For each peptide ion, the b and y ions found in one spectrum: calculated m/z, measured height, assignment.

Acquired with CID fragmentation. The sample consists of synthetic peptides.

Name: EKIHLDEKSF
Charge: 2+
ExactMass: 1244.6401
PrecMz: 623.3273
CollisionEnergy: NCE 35
mz_values: [253.118, 258.145, 311.190, 313.145, 371.229, 381.213, 433.224, 438.217, 494.759, 497.272, 508.288, 510.256, 540.788, 558.806, 736.399, 738.367, 865.441, 875.426, 988.510, 993.536, 1080.568]
intensity_values: [2588, 1059, 118, 235, 3293, 1412, 471, 706, 2118, 4119, 4236, 5527, 10000, 2705, 6587, 3999, 2354, 6235, 3647, 4470, 235]
ann: ["y2", "b2", "b5++", "y5++", "b3", "y3", "b7++", "y7++", "y8++", "b8++", "b4", "y4", "b9++", "y9++", "b6", "y6", "b7", "y7", "y8", "b8", "b9"]

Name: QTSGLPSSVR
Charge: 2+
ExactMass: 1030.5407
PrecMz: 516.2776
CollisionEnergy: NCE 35
mz_values: [230.114, 358.208, 448.251, 452.248, 487.251, 545.304, 715.410, 802.442]
intensity_values: [417, 208, 208, 417, 625, 10000, 417, 1042]
ann: ["b2", "y7++", "y4", "y9++", "b5", "y5", "y7", "y8"]

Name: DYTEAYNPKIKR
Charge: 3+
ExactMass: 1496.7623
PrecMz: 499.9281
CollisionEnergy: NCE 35
mz_values: [175.119, 279.098, 321.227, 378.248, 380.145, 416.298, 459.780, 495.298, 559.819, 580.225, 610.343, 641.446, 755.489]
intensity_values: [300, 1700, 300, 500, 700, 200, 1899, 100, 3401, 200, 10000, 600, 100]
ann: ["y1", "b2", "y5++", "y6++", "b3", "y3", "y7++", "y8++", "y9++", "b5", "y10++", "y5", "y6"]

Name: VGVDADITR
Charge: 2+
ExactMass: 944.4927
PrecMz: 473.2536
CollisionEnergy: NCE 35
mz_values: [157.097, 175.119, 256.166, 276.167, 288.161, 371.193, 389.251, 395.209, 423.719, 442.230, 504.278, 557.257, 575.315, 670.341, 690.342, 771.388, 789.410, 846.432]
intensity_values: [800, 500, 1100, 1700, 400, 2600, 2100, 3501, 700, 1100, 3401, 1100, 4600, 800, 10000, 300, 3401, 4399]
ann: ["b2", "y1", "b3", "y2", "y5++", "b4", "y3", "y7++", "y8++", "b5", "y4", "b6", "y5", "b7", "y6", "b8", "y7", "y8"]

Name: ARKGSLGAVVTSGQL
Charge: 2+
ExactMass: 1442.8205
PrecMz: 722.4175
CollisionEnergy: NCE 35
mz_values: [228.146, 260.160, 317.182, 356.240, 404.214, 420.756, 470.290, 500.294, 505.262, 520.814, 564.330, 592.841, 604.330, 608.848, 613.378, 656.870, 670.399, 686.899, 703.398, 741.437, 831.457, 840.505, 939.573, 944.541, 1040.621, 1088.595, 1127.653, 1184.675, 1216.690]
intensity_values: [300, 300, 400, 500, 500, 300, 500, 300, 1600, 600, 600, 500, 1500, 300, 1100, 10000, 400, 500, 800, 1600, 300, 4500, 6499, 300, 1899, 200, 700, 1200, 300]
ann: ["b2", "y2", "y3", "b3", "y4", "b9++", "b10++", "b5", "y5", "b11++", "b12++", "b13++", "y6", "y13++", "b6", "b14++", "b7", "y14++", "y7", "b8", "y9", "b9", "b10", "y10", "b11", "y12", "b12", "b13", "y13"]

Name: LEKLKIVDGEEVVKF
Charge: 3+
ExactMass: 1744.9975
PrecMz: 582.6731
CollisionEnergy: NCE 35
mz_values: [166.086, 197.128, 242.660, 243.134, 294.181, 363.250, 371.229, 393.250, 404.216, 412.784, 461.729, 470.297, 484.313, 492.318, 498.808, 511.264, 563.329, 567.806, 612.408, 621.361, 627.851, 631.853, 677.385, 688.395, 725.492, 726.919, 750.403, 752.443, 790.967, 807.425, 816.964, 824.560, 922.452, 939.587, 996.609, 1021.520, 1125.651, 1134.604, 1254.694, 1353.762, 1452.831]
intensity_values: [200, 200, 200, 1400, 1801, 300, 400, 700, 100, 1500, 200, 1700, 1100, 1000, 400, 200, 1000, 400, 1000, 1700, 2300, 700, 4900, 2400, 1200, 9302, 500, 10000, 5098, 2600, 1801, 2900, 2100, 500, 100, 500, 200, 300, 200, 300, 300]
ann: ["y1", "y3++", "b4++", "b2", "y2", "b6++", "b3", "y3", "y7++", "b7++", "y8++", "b8++", "b4", "y4", "b9++", "y9++", "b10++", "y10++", "b5", "y5", "b11++", "y11++", "b12++", "y12++", "b6", "b13++", "y6", "y13++", "b14++", "y7", "y14++", "b7", "y8", "b8", "b9", "y9", "b10", "y10", "b11", "b12", "b13"]

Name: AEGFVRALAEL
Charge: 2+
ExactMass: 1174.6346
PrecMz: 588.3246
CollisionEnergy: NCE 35
mz_values: [201.087, 258.108, 261.145, 332.182, 405.177, 422.737, 445.266, 458.256, 459.774, 488.285, 504.245, 516.303, 522.777, 552.806, 660.346, 672.404, 731.383, 771.472, 844.468, 915.505, 918.541, 975.562, 1044.547]
intensity_values: [1899, 300, 800, 2100, 600, 500, 300, 1000, 200, 400, 700, 500, 10000, 300, 800, 1899, 700, 1899, 7402, 4800, 300, 2100, 1100]
ann: ["b2", "b3", "y2", "y3", "b4", "b8++", "y4", "b9++", "y8++", "y9++", "b5", "y5", "b10++", "y10++", "b6", "y6", "b7", "y7", "b8", "b9", "y8", "y9", "b10"]

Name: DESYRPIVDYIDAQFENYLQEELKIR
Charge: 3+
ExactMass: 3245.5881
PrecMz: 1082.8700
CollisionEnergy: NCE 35
mz_values: [326.140, 374.667, 416.298, 458.267, 495.172, 514.809, 529.382, 538.256, 596.340, 619.788, 651.273, 653.362, 658.425, 676.330, 717.883, 733.844, 748.326, 769.362, 787.467, 791.417, 833.391, 855.446, 861.410, 890.965, 906.926, 915.526, 948.479, 960.479, 971.447, 1005.021, 1028.610, 1075.505, 1086.552, 1110.000, 1144.066, 1166.542, 1191.673, 1193.600, 1230.571, 1238.569, 1295.093, 1298.668, 1305.716, 1351.653, 1359.614, 1376.719, 1416.156, 1434.759, 1458.250, 1466.680, 1480.203, 1501.767, 1536.745, 1537.717, 1566.288, 1581.827, 1665.776, 1709.886, 1780.923, 1812.844, 1895.950, 1941.886]
intensity_values: [164, 492, 1311, 492, 328, 656, 4426, 492, 984, 1639, 3114, 2458, 2950, 984, 820, 1639, 656, 2132, 5246, 3114, 1967, 1803, 1803, 10000, 1639, 8031, 4754, 5574, 1311, 1147, 9342, 5246, 328, 1475, 1311, 1147, 3443, 1803, 820, 5408, 1803, 3934, 6066, 6066, 1475, 1311, 492, 6066, 328, 6886, 820, 656, 3443, 5899, 1147, 5083, 4588, 984, 492, 1147, 656, 984]
ann: ["b5++", "b6++", "y3", "y7++", "b4", "y8++", "y4", "b9++", "y9++", "b10++", "b5", "y10++", "y5", "b11++", "y11++", "b12++", "b6", "b13++", "y6", "y12++", "b14++", "y13++", "b7", "y14++", "b15++", "y7", "y15++", "b8", "b16++", "y16++", "y8", "b9", "y17++", "b18++", "y18++", "b19++", "y9", "y19++", "b20++", "b10", "b21++", "y21++", "y10", "b11", "b22++", "y22++", "b23++", "y11", "y23++", "b12", "b24++", "y24++", "b25++", "b13", "y25++", "y12", "b14", "y13", "y14", "b15", "y15", "b16"]

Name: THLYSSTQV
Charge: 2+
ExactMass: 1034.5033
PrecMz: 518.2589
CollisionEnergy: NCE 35
mz_values: [239.114, 246.145, 345.166, 347.193, 352.198, 395.690, 434.225, 459.719, 602.293, 684.320, 689.325, 790.373, 797.404, 918.432]
intensity_values: [667, 1733, 267, 933, 1600, 1866, 800, 10000, 1733, 400, 2800, 3733, 400, 5864]
ann: ["b2", "y2", "b6++", "y3", "b3", "b7++", "y4", "b8++", "b5", "y6", "b6", "b7", "y7", "b8"]

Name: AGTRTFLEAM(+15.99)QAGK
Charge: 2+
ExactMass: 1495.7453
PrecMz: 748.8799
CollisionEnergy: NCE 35
mz_values: [275.171, 386.215, 550.265, 621.302, 634.331, 647.316, 675.827, 684.851, 713.361, 876.457, 947.495, 1094.530, 1222.589, 1293.626, 1350.647]
intensity_values: [1666, 1666, 1666, 8335, 1666, 1666, 3333, 3333, 1666, 10000, 5000, 3333, 3333, 3333, 3333]
ann: ["y3", "b4", "y5", "y6", "b6", "b12++", "b13++", "y12++", "y13++", "b8", "b9", "b10", "b11", "b12", "b13"]

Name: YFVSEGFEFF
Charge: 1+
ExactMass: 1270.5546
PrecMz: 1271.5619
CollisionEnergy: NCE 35
mz_values: [410.207, 442.197, 497.239, 589.266, 626.282, 646.287, 683.304, 775.330, 830.372, 862.362, 959.415, 961.430, 1106.483, 1108.499]
intensity_values: [200, 100, 300, 100, 1100, 300, 400, 1200, 1801, 3301, 5898, 1600, 10000, 200]
ann: ["b3", "y3", "b4", "y4", "b5", "y5", "b6", "y6", "b7", "y7", "b8", "y8", "b9", "y9"]

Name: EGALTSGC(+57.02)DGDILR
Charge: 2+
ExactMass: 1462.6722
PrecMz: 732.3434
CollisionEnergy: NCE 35
mz_values: [258.108, 288.203, 371.193, 401.287, 472.240, 496.727, 516.314, 547.251, 559.272, 573.336, 603.793, 616.294, 639.311, 667.822, 688.362, 776.324, 848.393, 891.351, 905.415, 948.373, 992.447, 1063.400, 1093.494, 1176.484, 1206.578, 1289.568]
intensity_values: [400, 900, 400, 900, 1000, 200, 400, 1000, 400, 1600, 1899, 300, 800, 300, 1899, 200, 1500, 600, 5200, 100, 10000, 600, 6099, 400, 600, 500]
ann: ["b3", "y2", "b4", "y3", "b5", "y9++", "y4", "y10++", "b6", "y5", "y11++", "b7", "y12++", "y13++", "y6", "b8", "y7", "b9", "y8", "b10", "y9", "b11", "y10", "b12", "y11", "b13"]

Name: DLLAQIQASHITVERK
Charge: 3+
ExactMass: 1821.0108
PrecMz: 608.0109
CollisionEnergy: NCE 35
mz_values: [229.118, 303.214, 342.202, 413.239, 441.761, 485.277, 520.796, 541.298, 584.825, 595.830, 632.373, 641.367, 646.354, 654.382, 705.397, 740.915, 745.457, 760.409, 782.441, 797.457, 838.460, 853.478]
intensity_values: [1771, 208, 1562, 833, 417, 521, 1354, 417, 1459, 208, 417, 2291, 104, 625, 3750, 10000, 104, 104, 208, 7500, 208, 104]
ann: ["b2", "y2", "b3", "b4", "y7++", "y8++", "y9++", "b5", "y10++", "b11++", "y5", "y11++", "b12++", "b6", "y12++", "y13++", "y6", "b14++", "b7", "y14++", "b15++", "b8"]